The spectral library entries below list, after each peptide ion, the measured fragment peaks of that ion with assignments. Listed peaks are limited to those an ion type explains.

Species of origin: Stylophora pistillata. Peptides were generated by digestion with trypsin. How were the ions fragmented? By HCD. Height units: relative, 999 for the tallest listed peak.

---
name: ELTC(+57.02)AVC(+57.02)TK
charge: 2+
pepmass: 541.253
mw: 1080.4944
Mz: [129.102, 130.086, 133.043, 143.118, 147.113, 171.113, 215.139, 225.123, 243.134, 248.160, 262.086, 326.171, 331.141, 333.123, 369.668, 408.191, 420.188, 507.258, 578.296, 738.326, 839.373]
relInt: [338, 101, 210, 520, 267, 674, 999, 163, 194, 239, 177, 255, 117, 138, 217, 756, 179, 548, 980, 684, 907]
annotation: ["y1-H2O", "y1-NH3", "Imm-C(cam)", "AV-CO internal", "y1", "AV internal", "a2", "b2-H2O", "b2", "y2", "TC(+57.02) internal", "b3-H2O", "C(+57.02)AV internal", "TC(+57.02)A internal", "y6++", "y3", "y7++", "y4", "y5", "y6", "y7"]
Chance of being right: 99%